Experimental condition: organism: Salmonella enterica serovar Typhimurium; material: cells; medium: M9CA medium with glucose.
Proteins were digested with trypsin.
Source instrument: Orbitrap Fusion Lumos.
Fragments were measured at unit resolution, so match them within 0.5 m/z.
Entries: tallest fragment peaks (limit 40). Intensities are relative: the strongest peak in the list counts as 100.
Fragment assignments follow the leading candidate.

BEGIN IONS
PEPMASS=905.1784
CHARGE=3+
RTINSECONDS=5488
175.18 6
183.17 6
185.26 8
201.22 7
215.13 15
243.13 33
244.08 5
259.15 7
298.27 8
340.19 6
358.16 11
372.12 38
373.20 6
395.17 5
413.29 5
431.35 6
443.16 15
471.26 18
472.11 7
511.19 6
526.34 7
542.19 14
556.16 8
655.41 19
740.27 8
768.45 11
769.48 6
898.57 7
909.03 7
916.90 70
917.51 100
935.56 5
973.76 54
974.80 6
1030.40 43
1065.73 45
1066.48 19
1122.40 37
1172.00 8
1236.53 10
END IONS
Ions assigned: 916.90 y17^2 | 973.76 y18^2 | 1065.73 y20^2 | 1030.40 y19^2 | 372.12 b3 | 1122.40 y21^2 | 243.13 b2 | 655.41 b6 | 471.26 b4 | 443.16 a4 | 215.13 a2 | 542.19 y4-H2O | 768.45 b7 | 1236.53 y23^2 | 1172.00 y22^2 | 740.27 y13^2 | 472.11 b4 13C | 898.57 y8 | 431.35 y3 | 175.18 y1 | 373.20 b3 13C | 769.48 b7 13C | 413.29 y3-H2O
Ranked matches:
1) LEEVIALLPGAERPTILPLAGEQQR	highly likely
PTMs: none | Molecular formula: C121H205N33O37 | Matched intensity: 69% | Bond coverage: 11 of 24